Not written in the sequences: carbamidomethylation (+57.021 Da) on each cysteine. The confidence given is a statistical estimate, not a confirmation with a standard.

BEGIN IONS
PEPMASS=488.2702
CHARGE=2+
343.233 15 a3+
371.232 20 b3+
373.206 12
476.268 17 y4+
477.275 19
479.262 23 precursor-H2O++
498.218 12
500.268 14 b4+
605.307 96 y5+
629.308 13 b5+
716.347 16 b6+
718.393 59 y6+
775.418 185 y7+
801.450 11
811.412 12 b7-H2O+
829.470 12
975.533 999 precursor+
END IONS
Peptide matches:
  K(lac)GIEESLK	leaning

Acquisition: The sample was obtained from Mus musculus. Experimental condition: material: kidney. Digestion enzyme: trypsin. The instrument in this experiment was timsTOF Pro. Processing: isotope clusters collapsed and converted to charge 1; other peaks left as measured.